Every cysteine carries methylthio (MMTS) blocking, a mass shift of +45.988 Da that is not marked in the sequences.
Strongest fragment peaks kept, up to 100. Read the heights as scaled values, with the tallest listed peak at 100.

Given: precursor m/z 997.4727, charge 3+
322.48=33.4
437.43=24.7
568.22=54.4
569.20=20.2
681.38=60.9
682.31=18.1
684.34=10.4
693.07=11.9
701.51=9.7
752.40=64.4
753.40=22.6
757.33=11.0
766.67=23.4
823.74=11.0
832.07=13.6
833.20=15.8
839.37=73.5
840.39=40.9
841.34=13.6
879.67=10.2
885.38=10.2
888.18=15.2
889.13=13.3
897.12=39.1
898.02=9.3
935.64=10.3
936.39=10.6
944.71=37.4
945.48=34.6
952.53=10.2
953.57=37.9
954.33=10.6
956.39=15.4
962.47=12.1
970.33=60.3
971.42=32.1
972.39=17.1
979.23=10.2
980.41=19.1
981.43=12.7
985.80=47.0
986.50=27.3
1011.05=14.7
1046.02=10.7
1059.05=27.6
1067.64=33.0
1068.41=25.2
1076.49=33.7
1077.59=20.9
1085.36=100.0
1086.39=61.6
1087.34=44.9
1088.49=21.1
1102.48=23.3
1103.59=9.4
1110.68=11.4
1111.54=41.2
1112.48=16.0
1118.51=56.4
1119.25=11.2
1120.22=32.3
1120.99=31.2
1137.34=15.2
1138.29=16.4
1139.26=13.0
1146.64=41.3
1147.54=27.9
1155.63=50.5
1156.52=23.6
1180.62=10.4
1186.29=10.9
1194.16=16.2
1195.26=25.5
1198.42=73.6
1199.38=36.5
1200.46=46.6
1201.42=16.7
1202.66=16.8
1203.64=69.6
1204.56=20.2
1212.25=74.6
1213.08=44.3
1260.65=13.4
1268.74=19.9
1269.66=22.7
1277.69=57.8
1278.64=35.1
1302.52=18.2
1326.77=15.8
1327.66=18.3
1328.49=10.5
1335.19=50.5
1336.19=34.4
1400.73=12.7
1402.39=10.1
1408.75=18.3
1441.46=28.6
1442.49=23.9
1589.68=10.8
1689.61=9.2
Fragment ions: 568.22 y4 | 681.38 y5 | 752.40 y6 | 839.37 y7 | 970.33 y8 | 1085.36 y9 | 1198.42 y10 | 1327.66 y11 | 1441.46 y12 | 1689.61 y14 | 952.53 y16(2+) | 1110.68 y19(2+) | 885.38 b8 | 956.39 b9 | 1200.46 b11 | 897.12 b16(2+) | 953.57 b17(2+) | 1011.05 b18(2+) | 1076.49 b19(2+) | 1120.22 b20(2+) | 1155.63 b21(2+) | 1212.25 b22(2+) | 1277.69 b23(2+) | 1335.19 b24(2+) | 1408.75 b25(2+) | 1268.74 b23-H2O(2+) | 569.20 y4+i | 682.31 y5+i | 753.40 y6+i | 840.39 y7+i | 971.42 y8+i | 1086.39 y9+i | 1199.38 y10+i | 1201.42 b11+i | 1328.49 y11+i | 1442.49 y12+i
Interpretation: LKDAQNTNAMLTTFNELDMSAIMDFR [99%]
Modifications: none; Calculated mass: 2989.3984 Da; Share of listed intensity explained: 50%; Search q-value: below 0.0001; Species: Bemisia tabaci; Measured neutral mass: 2989.396 Da; Stretches of unproven order: L1-T7, T13-F14

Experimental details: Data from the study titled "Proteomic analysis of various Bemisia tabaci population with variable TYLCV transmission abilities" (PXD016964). The sample was taken from Bemisia tabaci. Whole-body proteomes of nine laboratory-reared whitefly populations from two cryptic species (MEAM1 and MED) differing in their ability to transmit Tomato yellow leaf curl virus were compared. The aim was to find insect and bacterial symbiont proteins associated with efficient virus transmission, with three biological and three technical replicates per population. Recorded for this sample: material: whole adult insects; medium: cotton seedlings. Proteins were proteolysed with trypsin. Measured on LTQ Orbitrap Velos. Low-resolution MS/MS; allow 0.5 m/z on fragment masses.